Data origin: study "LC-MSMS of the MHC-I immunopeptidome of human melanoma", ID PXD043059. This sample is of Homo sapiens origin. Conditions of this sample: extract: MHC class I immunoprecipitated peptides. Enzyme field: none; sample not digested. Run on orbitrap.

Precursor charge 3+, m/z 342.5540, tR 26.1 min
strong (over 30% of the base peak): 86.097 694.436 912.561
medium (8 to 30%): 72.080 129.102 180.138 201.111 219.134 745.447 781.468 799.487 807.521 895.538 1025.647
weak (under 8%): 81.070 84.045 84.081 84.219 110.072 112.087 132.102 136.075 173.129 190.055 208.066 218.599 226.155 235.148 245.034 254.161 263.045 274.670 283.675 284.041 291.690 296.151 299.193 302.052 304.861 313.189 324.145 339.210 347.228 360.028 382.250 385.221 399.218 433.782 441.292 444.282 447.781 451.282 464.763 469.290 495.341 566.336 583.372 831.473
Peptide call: LPRKSPKSL
Probability correct: 0.99
Also possible: none in contention
Modifications: none
Formula: C46H84N14O12
Monoisotopic mass: 1024.6393 Da
Precursor error: +0.8 ppm
Protein match: Dynein axonemal heavy chain 14 (DNAH14, Q0VDD8)
Interpreted peaks:
| m/z | ion |
|---|---|
| 912.561 | y8 |
| 86.097 | imm L/I |
| 694.436 | PRKSPK internal |
| 1025.647 | precursor |
| 807.521 | b7 |
| 895.538 | y8-NH3 |
| 219.134 | y2 |
| 447.781 | b8(2+) |
| 226.155 | PK internal |
| 132.102 | y1 |
| 469.290 | PRKS internal |
| 254.161 | PR internal |
| 444.282 | y4 |
| 84.081 | imm K-NH3 |
| 495.341 | b4 |
| 304.861 | y8(3+) |
| 291.690 | b5(2+) |
| 112.087 | imm R-NH3 |
| 313.189 | KSP internal |
| 347.228 | y3 |